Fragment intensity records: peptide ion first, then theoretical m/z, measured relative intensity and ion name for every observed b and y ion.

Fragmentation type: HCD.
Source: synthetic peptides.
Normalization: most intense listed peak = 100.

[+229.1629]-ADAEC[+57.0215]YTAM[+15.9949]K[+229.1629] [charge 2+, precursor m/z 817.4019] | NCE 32
- 301.207 / 36 = b(1)
- 376.276 / 45 = y(1)
- 416.234 / 100 = b(2)
- 487.271 / 15 = b(3)
- 523.311 / 9 = y(2)
- 594.348 / 17 = y(3)
- 616.314 / 41 = b(4)
- 695.396 / 8 = y(4)
- 858.459 / 9 = y(5)
- 939.408 / 23 = b(6)
- 1018.490 / 11 = y(6)
- 1040.456 / 26 = b(7)
- 1111.493 / 24 = b(8)
- 1218.570 / 19 = y(8)
- 1258.528 / 6 = b(9)
- 1333.597 / 7 = y(9)

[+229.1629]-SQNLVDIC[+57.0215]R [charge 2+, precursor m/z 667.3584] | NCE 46
- 175.119 / 77 = y(1)
- 317.202 / 34 = b(1)
- 335.150 / 20 = y(2)
- 445.261 / 43 = b(2)
- 448.234 / 79 = y(3)
- 559.304 / 100 = b(3)
- 563.261 / 9 = y(4)
- 662.329 / 4 = y(5)
- 672.388 / 33 = b(4)
- 771.456 / 8 = b(5)
- 775.413 / 4 = y(6)
- 886.483 / 30 = b(6)
- 889.456 / 2 = y(7)
- 1017.515 / 2 = y(8)

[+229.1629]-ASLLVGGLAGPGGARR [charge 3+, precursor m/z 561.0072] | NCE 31
- 166.114 / 2 = y(2)^2+
- 175.119 / 61 = y(1)
- 201.632 / 1 = y(3)^2+
- 230.143 / 4 = y(4)^2+
- 258.654 / 1 = y(5)^2+
- 301.207 / 14 = b(1)
- 307.180 / 77 = y(6)^2+
- 331.220 / 2 = y(2)
- 335.691 / 90 = y(7)^2+
- 371.209 / 61 = y(8)^2+
- 388.239 / 9 = b(2)
- 402.257 / 2 = y(3)
- 427.751 / 12 = y(9)^2+
- 456.262 / 17 = y(10)^2+
- 459.279 / 4 = y(4)
- 484.773 / 27 = y(11)^2+
- 501.323 / 36 = b(3)
- 516.300 / 6 = y(5)
- 534.307 / 16 = y(12)^2+
- 590.849 / 8 = y(13)^2+
- 613.353 / 31 = y(6)
- 614.407 / 69 = b(4)
- 647.391 / 5 = y(14)^2+
- 670.374 / 40 = y(7)
- 690.907 / 20 = y(15)^2+
- 713.476 / 28 = b(5)
- 741.411 / 24 = y(8)
- 753.951 / 46 = b(15)^2+
- 770.497 / 14 = b(6)
- 827.519 / 100 = b(7)
- 911.517 / 3 = y(10)
- 940.603 / 22 = b(8)
- 968.538 / 9 = y(11)
- 1011.640 / 16 = b(9)
- 1067.607 / 2 = y(12)
- 1068.661 / 15 = b(10)

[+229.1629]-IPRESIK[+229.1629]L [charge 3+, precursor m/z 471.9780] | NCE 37
- 132.102 / 7 = y(1)
- 298.708 / 29 = b(3)^2+
- 343.254 / 77 = b(1)
- 363.229 / 9 = b(4)^2+
- 406.745 / 9 = b(5)^2+
- 440.307 / 3 = b(2)
- 463.287 / 5 = b(6)^2+
- 487.813 / 3 = y(6)^2+
- 489.360 / 100 = y(2)
- 536.340 / 71 = y(7)^2+
- 602.444 / 21 = y(3)
- 689.476 / 26 = y(4)
- 818.518 / 18 = y(5)
- 925.567 / 7 = b(6)

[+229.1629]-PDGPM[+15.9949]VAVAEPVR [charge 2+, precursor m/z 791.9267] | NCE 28
- 175.119 / 26 = y(1)
- 371.240 / 53 = y(3)
- 442.250 / 100 = b(2)
- 499.271 / 13 = b(3)
- 500.283 / 3 = y(4)
- 571.320 / 5 = y(5)
- 670.388 / 5 = y(6)
- 741.425 / 8 = y(7)
- 743.360 / 5 = b(5)
- 840.494 / 8 = y(8)
- 842.428 / 3 = b(6)
- 913.465 / 8 = b(7)
- 1012.534 / 5 = b(8)
- 1083.571 / 3 = b(9)
- 1141.603 / 16 = y(11)
- 1212.613 / 11 = b(10)
- 1408.734 / 3 = b(12)

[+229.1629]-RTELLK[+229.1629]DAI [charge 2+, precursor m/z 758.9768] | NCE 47
- 386.271 / 100 = b(1)
- 487.319 / 17 = b(2)
- 616.362 / 85 = b(3)
- 657.911 / 45 = b(7)^2+
- 675.424 / 48 = y(4)
- 729.446 / 25 = b(4)
- 788.508 / 23 = y(5)
- 842.530 / 50 = b(5)
- 901.592 / 14 = y(6)

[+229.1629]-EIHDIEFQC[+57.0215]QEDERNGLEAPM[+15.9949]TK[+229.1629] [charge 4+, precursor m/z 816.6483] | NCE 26
- 305.182 / 2 = b(3)^2+
- 312.683 / 1 = y(3)^2+
- 359.213 / 1 = b(1)
- 361.209 / 100 = y(4)^2+
- 362.695 / 17 = b(4)^2+
- 376.276 / 6 = y(1)
- 396.728 / 17 = y(5)^2+
- 419.237 / 10 = b(5)^2+
- 472.297 / 1 = b(2)
- 477.323 / 11 = y(2)
- 483.758 / 32 = b(6)^2+
- 557.293 / 13 = b(7)^2+
- 609.356 / 3 = b(3)
- 621.322 / 18 = b(8)^2+
- 624.359 / 6 = y(3)
- 681.374 / 1 = y(10)^2+
- 701.337 / 7 = b(9)^2+
- 721.412 / 35 = y(4)
- 724.383 / 6 = b(4)
- 724.999 / 2 = b(15)^3+
- 744.006 / 11 = b(16)^3+
- 745.895 / 6 = y(11)^2+
- 765.366 / 4 = b(10)^2+
- 766.695 / 1 = y(17)^3+
- 781.701 / 7 = b(17)^3+
- 792.449 / 6 = y(5)
- 803.409 / 6 = y(12)^2+
- 824.715 / 29 = b(18)^3+
- 829.888 / 4 = b(11)^2+
- 837.467 / 4 = b(5)
- 848.394 / 16 = b(19)^3+
- 867.930 / 7 = y(13)^2+
- 887.401 / 4 = b(12)^2+
- 921.491 / 2 = y(6)
- 931.959 / 7 = y(14)^2+
- 951.922 / 1 = b(13)^2+
- 966.509 / 7 = b(6)
- 1011.975 / 12 = y(15)^2+
- 1029.973 / 1 = b(14)^2+
- 1076.004 / 5 = y(16)^2+
- 1113.578 / 3 = b(7)
- 1115.505 / 2 = b(16)^2+
- 1149.538 / 4 = y(17)^2+
- 1172.047 / 3 = b(17)^2+
- 1214.060 / 2 = y(18)^2+
- 1236.569 / 12 = b(18)^2+
- 1241.636 / 2 = b(8)
- 1272.087 / 25 = b(19)^2+

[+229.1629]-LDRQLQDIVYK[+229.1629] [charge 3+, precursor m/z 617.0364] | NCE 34
- 376.276 / 12 = y(1)
- 458.281 / 6 = b(2)
- 492.295 / 6 = b(6)^2+
- 539.339 / 31 = y(2)
- 549.809 / 100 = b(7)^2+
- 606.351 / 19 = b(8)^2+
- 638.407 / 19 = y(3)
- 655.885 / 12 = b(9)^2+
- 696.414 / 6 = y(9)^2+
- 751.492 / 19 = y(4)

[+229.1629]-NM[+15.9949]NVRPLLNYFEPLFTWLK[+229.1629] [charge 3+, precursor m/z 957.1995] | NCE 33
- 344.213 / 12 = b(1)
- 376.276 / 100 = y(1)
- 430.734 / 5 = b(5)^2+
- 489.360 / 71 = y(2)
- 567.350 / 10 = y(7)^2+
- 605.291 / 2 = b(3)
- 649.366 / 7 = b(9)^2+
- 675.439 / 63 = y(3)
- 704.360 / 5 = b(4)
- 730.898 / 12 = b(10)^2+
- 776.487 / 68 = y(4)
- 804.432 / 12 = b(11)^2+
- 860.461 / 5 = b(5)
- 868.953 / 37 = b(12)^2+
- 917.480 / 7 = b(13)^2+
- 923.555 / 49 = y(5)
- 974.022 / 12 = b(14)^2+
- 1036.639 / 12 = y(6)
- 1047.556 / 5 = b(15)^2+
- 1098.080 / 7 = b(16)^2+
- 1133.692 / 85 = y(7)
- 1190.175 / 5 = y(17)^2+
- 1262.735 / 12 = y(8)
- 1297.725 / 2 = b(9)
- 1409.803 / 7 = y(9)
- 1572.866 / 2 = y(10)
- 1736.899 / 5 = b(12)

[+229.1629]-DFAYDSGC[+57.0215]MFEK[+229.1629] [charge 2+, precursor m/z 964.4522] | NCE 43
- 345.197 / 100 = b(1)
- 376.276 / 30 = y(1)
- 492.266 / 45 = b(2)
- 505.318 / 11 = y(2)
- 563.303 / 35 = b(3)
- 652.387 / 8 = y(3)
- 726.366 / 8 = b(4)
- 783.427 / 4 = y(4)
- 841.393 / 24 = b(5)
- 928.425 / 4 = b(6)
- 943.458 / 1 = y(5)
- 985.446 / 3 = b(7)
- 1000.479 / 1 = y(6)
- 1087.511 / 3 = y(7)
- 1145.477 / 3 = b(8)

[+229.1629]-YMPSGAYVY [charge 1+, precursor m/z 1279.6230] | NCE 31
- 281.150 / 1 = y(2)
- 393.234 / 79 = b(1)
- 524.274 / 100 = b(2)
- 621.327 / 4 = b(3)
- 708.359 / 15 = b(4)
- 756.356 / 10 = y(7)
- 765.380 / 23 = b(5)
- 836.417 / 47 = b(6)
- 887.397 / 4 = y(8)
- 999.481 / 49 = b(7)
- 1098.549 / 23 = b(8)